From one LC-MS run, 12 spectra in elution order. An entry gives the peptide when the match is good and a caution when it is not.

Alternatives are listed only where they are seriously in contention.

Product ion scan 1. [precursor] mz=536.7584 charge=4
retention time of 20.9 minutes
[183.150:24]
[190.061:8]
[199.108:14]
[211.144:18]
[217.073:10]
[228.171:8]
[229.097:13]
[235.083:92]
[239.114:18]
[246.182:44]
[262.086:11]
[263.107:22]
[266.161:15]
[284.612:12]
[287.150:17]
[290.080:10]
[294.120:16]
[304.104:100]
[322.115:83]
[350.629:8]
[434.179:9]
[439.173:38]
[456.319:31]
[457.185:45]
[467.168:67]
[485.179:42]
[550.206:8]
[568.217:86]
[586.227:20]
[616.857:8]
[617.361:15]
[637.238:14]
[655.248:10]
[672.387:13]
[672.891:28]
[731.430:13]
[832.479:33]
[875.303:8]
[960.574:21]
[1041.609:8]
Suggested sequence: HN[-17.0265]SYTC[+57.0215]EATHKTSTSPIVK 75%
Explained peaks:
m/z 183.15: int PI-28
m/z 211.14: int PI
m/z 217.07: b2-18
m/z 228.17: y2-18
m/z 235.08: b2
m/z 239.11: int TH
m/z 246.18: y2
m/z 262.09: int TC[+57.0215]
m/z 266.16: int HK
m/z 284.61: b5-18^2
m/z 290.08: int C[+57.0215]E
m/z 294.12: a3
m/z 304.10: b3-18
m/z 322.12: b3
m/z 456.32: y4
m/z 457.19: a4
m/z 467.17: b4-18
m/z 485.18: b4
m/z 568.22: b5-18
m/z 586.23: b5
m/z 731.43: y7
m/z 832.48: y8
m/z 875.30: b7
m/z 960.57: y9

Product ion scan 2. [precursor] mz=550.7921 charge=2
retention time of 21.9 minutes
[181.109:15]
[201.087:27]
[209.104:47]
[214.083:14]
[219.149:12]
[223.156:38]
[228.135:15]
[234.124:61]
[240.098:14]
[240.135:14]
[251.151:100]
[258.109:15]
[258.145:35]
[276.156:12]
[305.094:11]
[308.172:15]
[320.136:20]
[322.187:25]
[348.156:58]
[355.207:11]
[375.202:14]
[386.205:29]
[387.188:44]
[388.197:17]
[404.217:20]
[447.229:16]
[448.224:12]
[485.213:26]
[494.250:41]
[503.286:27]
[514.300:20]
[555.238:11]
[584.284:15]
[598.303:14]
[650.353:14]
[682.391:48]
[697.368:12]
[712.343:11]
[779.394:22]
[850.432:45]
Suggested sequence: IHAEFVQQ[+0.9840]K 98%
Explained peaks:
m/z 181.11: int HA-28
m/z 201.09: int AE
m/z 209.10: int HA
m/z 223.16: a2
m/z 228.14: int VQ
m/z 251.15: b2
m/z 258.11: int QQ[+0.9840]
m/z 258.15: y2-18
m/z 276.16: y2
m/z 322.19: b3
m/z 348.16: int AEF
m/z 375.20: int FVQ
m/z 386.21: y3-18
m/z 387.19: y3-17
m/z 404.22: y3
m/z 485.21: int HAEF
m/z 494.25: y8^2
m/z 503.29: y4
m/z 598.30: b5
m/z 650.35: y5
m/z 697.37: b6
m/z 779.39: y6
m/z 850.43: y7

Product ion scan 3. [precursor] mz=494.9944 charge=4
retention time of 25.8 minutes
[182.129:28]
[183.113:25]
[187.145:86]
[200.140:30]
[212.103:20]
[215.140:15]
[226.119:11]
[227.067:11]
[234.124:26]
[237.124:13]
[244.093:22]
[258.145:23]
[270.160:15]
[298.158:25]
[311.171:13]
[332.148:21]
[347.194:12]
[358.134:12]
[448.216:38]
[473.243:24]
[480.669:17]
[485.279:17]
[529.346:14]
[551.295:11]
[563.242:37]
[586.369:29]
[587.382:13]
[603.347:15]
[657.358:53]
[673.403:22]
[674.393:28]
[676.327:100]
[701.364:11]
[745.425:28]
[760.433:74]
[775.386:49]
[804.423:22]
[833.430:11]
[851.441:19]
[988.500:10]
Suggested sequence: DQNFAGATAIHH[+57.0215]PNVAEK 40%
Explained peaks:
m/z 227.07: b2-17
m/z 244.09: b2
m/z 258.15: y2-18
m/z 347.19: y3
m/z 358.13: b3
m/z 551.30: y9^2
m/z 657.36: y6
m/z 701.36: y13^2
m/z 833.43: y7-18
m/z 851.44: y7
m/z 988.50: y8

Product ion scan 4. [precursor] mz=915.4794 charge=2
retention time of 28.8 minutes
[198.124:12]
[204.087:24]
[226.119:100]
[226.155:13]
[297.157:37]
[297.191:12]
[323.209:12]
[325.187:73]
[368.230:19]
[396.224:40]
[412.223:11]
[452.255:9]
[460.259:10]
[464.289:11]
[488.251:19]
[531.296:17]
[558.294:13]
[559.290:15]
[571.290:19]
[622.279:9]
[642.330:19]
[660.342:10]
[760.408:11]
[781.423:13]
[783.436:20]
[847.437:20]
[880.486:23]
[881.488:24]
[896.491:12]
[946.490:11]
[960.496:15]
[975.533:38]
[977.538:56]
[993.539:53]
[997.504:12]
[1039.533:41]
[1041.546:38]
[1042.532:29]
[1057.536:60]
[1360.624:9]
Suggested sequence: APQVYTIPP[+15.9949]PKEQM[+15.9949]AK 65%
Explained peaks:
m/z 297.16: b3
m/z 325.19: int PQV
m/z 368.23: a4
m/z 396.22: b4
m/z 488.25: int PQVY
m/z 531.30: a5
m/z 558.29: y5-64
m/z 559.29: b5
m/z 622.28: y5
m/z 642.33: b6-18
m/z 660.34: b6
m/z 783.44: y7-64
m/z 847.44: y7
m/z 896.49: y8-64
m/z 960.50: y8
m/z 993.54: y9-64
m/z 1039.53: y9-18
m/z 1057.54: y9

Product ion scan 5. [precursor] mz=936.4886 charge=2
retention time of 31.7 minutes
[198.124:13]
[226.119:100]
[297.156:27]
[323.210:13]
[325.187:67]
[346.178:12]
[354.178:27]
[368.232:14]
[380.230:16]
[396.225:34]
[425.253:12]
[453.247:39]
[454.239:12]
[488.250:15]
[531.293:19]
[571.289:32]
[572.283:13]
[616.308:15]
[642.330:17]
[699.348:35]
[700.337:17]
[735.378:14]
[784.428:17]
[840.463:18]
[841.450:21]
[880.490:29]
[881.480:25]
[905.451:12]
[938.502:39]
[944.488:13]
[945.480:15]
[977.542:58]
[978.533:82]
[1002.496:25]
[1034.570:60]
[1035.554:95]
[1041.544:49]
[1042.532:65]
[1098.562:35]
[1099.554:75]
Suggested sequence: APQVYTIPPPK[+58.0055]EQM[+15.9949]AK 35%
Explained peaks:
m/z 297.16: b3
m/z 368.23: a4
m/z 396.23: b4
m/z 642.33: b6-18
m/z 841.45: y7-64
m/z 905.45: y7
m/z 938.50: y8-64
m/z 1002.50: y8
m/z 1035.55: y9-64
m/z 1099.55: y9

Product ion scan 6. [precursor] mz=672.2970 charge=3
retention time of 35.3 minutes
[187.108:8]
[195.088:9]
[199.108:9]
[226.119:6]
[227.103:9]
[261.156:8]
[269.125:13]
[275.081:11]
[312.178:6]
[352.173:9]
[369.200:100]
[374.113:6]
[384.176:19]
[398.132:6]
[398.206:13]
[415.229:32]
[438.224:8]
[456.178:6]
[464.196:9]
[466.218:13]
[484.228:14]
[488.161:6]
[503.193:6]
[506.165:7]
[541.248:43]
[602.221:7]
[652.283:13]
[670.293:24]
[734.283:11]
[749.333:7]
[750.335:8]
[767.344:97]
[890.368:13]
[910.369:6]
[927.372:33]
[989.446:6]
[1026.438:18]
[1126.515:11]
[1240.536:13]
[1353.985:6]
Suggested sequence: GVSGSC[+57.0215]NIDVVC[+57.0215]PEGN[+0.9840]GHR 99%
Explained peaks:
m/z 187.11: int VS
m/z 195.09: int GH
m/z 199.11: int PE-28
m/z 226.12: b3-18
m/z 227.10: int PE
m/z 275.08: int C[+57.0215]N
m/z 312.18: y2
m/z 352.17: y3-17
m/z 369.20: y3
m/z 384.18: y7^2
m/z 464.20: y8^2
m/z 466.22: y4-18
m/z 484.23: y4
m/z 503.19: int C[+57.0215]NID
m/z 541.25: y5
m/z 652.28: y6-18
m/z 670.29: y6
m/z 749.33: y7-18
m/z 767.34: y7
m/z 890.37: b9
m/z 927.37: y8
m/z 989.45: b10
m/z 1026.44: y9
m/z 1240.54: y11

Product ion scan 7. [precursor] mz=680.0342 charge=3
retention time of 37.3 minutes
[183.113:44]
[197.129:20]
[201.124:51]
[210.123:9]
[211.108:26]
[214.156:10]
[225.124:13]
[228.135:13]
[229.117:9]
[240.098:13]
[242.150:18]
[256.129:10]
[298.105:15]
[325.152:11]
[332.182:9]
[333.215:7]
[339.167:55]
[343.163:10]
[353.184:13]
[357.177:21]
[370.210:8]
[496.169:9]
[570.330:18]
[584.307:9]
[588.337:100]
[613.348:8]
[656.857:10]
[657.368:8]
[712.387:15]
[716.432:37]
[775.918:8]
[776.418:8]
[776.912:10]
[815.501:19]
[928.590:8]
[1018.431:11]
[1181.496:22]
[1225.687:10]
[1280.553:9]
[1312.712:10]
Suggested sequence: EVQLQQSGPELEK[+14.0157]PGASVK 15% or EVQLQQSGPE[+14.0157]LEKPGASVK 10% or EVQLQQSGPELE[+14.0157]KPGASVK 10%
Same sequence; the site is what is uncertain.
Explained peaks (top candidate):
m/z 201.12: a2
m/z 211.11: b2-18
m/z 229.12: b2
m/z 333.22: y3
m/z 339.17: b3-18
m/z 357.18: b3
m/z 370.21: int QLQ
m/z 613.35: y12^2
m/z 656.86: y13^2
m/z 712.39: y14-17^2
m/z 775.92: y15-18^2
m/z 776.42: y15-17^2
m/z 1225.69: y12
m/z 1312.71: y13

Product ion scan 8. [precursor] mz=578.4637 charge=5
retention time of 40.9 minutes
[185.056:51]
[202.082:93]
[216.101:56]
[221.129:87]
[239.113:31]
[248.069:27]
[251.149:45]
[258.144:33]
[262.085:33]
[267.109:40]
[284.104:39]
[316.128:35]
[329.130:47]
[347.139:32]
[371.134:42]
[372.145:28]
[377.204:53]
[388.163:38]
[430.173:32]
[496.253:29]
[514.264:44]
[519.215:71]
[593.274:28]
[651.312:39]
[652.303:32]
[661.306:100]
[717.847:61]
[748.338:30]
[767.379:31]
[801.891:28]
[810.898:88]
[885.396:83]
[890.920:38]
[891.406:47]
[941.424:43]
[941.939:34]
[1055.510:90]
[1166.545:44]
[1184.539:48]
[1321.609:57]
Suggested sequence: SNWEAGNTFTC[+57.0215]SVLHEGLHN[-17.0265]HHTEK 75%
Explained peaks:
m/z 185.06: b2-17
m/z 202.08: b2
m/z 239.11: int HT
m/z 248.07: int C[+57.0215]S
m/z 251.15: int LH
m/z 258.14: y2-18
m/z 262.09: int TC[+57.0215]
m/z 267.11: int HE
m/z 316.13: int WE
m/z 329.13: int C[+57.0215]SV-18
m/z 347.14: int C[+57.0215]SV
m/z 371.13: b3-17
m/z 372.15: int HN[-17.0265]H
m/z 377.20: y3
m/z 388.16: b3
m/z 430.17: int NWE
m/z 496.25: y4-18
m/z 514.26: y4
m/z 651.31: y5
m/z 652.30: y11-18^2
m/z 661.31: y11^2
m/z 717.85: y12^2
m/z 748.34: y6
m/z 767.38: y13^2
m/z 801.89: y14-18^2
m/z 810.90: y14^2
m/z 885.40: y7
m/z 890.92: y15^2
m/z 941.42: y16^2
m/z 1055.51: y9
m/z 1166.55: y10-18
m/z 1184.54: y10
m/z 1321.61: y11

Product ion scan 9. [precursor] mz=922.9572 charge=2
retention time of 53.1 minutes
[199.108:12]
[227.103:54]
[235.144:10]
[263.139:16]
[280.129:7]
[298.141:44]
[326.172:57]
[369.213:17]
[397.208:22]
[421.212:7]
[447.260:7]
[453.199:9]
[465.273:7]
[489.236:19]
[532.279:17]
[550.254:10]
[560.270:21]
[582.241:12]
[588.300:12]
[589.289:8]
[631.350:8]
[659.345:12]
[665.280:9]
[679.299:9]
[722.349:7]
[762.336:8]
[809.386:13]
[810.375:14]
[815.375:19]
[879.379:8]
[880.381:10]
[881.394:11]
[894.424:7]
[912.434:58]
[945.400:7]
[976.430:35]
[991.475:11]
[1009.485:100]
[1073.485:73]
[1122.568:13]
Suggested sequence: APQ[+0.9840]VYVLPPPEEEM[+15.9949]TK 85%
Explained peaks:
m/z 280.13: b3-18
m/z 298.14: b3
m/z 326.17: int PQ[+0.9840]V
m/z 369.21: a4
m/z 397.21: b4
m/z 421.21: int PPPE
m/z 453.20: int PPEE
m/z 489.24: int PQ[+0.9840]VY
m/z 532.28: a5
m/z 550.25: int PPPEE
m/z 560.27: b5
m/z 582.24: int PPEEE
m/z 588.30: int PQ[+0.9840]VYV
m/z 631.35: a6
m/z 659.35: b6
m/z 679.30: int PPPEEE
m/z 815.38: y7-64
m/z 879.38: y7
m/z 912.43: y8-64
m/z 976.43: y8
m/z 1009.49: y9-64
m/z 1073.49: y9
m/z 1122.57: y10-64

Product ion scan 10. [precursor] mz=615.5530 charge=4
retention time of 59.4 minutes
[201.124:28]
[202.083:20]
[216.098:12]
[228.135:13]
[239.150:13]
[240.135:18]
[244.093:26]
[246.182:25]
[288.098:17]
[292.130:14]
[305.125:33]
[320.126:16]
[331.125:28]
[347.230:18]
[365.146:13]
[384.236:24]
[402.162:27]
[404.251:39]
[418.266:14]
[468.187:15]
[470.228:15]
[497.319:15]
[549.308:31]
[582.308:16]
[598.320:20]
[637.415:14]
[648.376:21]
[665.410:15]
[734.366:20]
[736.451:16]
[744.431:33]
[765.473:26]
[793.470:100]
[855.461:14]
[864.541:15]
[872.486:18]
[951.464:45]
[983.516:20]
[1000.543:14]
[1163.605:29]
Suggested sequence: ASQDISNYLNW[+3.9949]YQQKPDGTVK 40%
Explained peaks:
m/z 246.18: y2
m/z 331.13: int SQD
m/z 347.23: y3
m/z 365.15: int SNY
m/z 402.16: b4
m/z 404.25: y4
m/z 468.19: int NW[+3.9949]Y
m/z 470.23: int PDGTV
m/z 582.31: y10^2
m/z 598.32: y6-18
m/z 734.37: y12^2
m/z 744.43: y7
m/z 855.46: y8-17
m/z 872.49: y8
m/z 983.52: y9-17
m/z 1000.54: y9
m/z 1163.61: y10

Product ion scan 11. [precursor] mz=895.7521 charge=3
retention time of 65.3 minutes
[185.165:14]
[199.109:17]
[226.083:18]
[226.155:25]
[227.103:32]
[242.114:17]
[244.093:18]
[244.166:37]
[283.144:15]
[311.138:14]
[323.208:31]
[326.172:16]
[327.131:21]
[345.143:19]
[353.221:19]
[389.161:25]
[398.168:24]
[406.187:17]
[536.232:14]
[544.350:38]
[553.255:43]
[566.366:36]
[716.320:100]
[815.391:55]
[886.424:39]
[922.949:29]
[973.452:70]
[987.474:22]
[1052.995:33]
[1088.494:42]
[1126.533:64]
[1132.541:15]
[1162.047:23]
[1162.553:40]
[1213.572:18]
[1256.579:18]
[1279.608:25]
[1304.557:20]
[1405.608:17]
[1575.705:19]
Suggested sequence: S[-18.0106]SSTVYM[+15.9949]ELSRLTSGDSAVYFC[+57.0215]AR 5% or SS[-18.0106]STVYM[+15.9949]ELSRLTSGDSAVYFC[+57.0215]AR 5% or SSS[-18.0106]TVYM[+15.9949]ELSRLTSGDSAVYFC[+57.0215]AR 5% or SSSTVYM[+15.9949]ELSRLT[-18.0106]SGDSAVYFC[+57.0215]AR 5%
Same sequence; the site is what is uncertain.
Explained peaks (top candidate):
m/z 226.08: b3-18
m/z 244.09: b3
m/z 283.14: int YF-28
m/z 311.14: int YF
m/z 327.13: b4-18
m/z 345.14: b4
m/z 389.16: y3-17
m/z 406.19: y3
m/z 536.23: y4-17
m/z 553.26: y4
m/z 716.32: y5
m/z 815.39: y6
m/z 886.42: y7
m/z 973.45: y8
m/z 1088.49: y9
m/z 1162.05: y20-18^2
m/z 1162.55: y20-18^2+i
m/z 1256.58: y22-17^2

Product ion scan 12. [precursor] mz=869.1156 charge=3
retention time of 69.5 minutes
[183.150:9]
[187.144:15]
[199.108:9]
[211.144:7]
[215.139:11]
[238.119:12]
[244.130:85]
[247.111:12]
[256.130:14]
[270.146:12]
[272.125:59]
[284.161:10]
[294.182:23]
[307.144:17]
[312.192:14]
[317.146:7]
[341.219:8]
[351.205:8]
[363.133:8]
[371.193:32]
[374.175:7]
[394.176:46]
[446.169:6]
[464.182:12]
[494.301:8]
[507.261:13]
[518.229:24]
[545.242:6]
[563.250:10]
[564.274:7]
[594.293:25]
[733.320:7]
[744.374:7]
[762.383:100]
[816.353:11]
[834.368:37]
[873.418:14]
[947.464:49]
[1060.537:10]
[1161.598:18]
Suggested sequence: [+57.0215]-QGFQNTTIEQIASQAGVSPPTVFK 40%
Explained peaks:
m/z 244.13: int GVS
m/z 284.16: int VSP
m/z 294.18: y2
m/z 317.15: int NTT
m/z 371.19: int IEQ
m/z 494.30: y4
m/z 518.23: b4
m/z 733.32: b6
m/z 816.35: b7-18
m/z 834.37: b7
m/z 947.46: b8

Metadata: Enzyme used for proteolysis: trypsin. The measurements used Q Exactive as the mass spectrometer and HCD for fragmentation.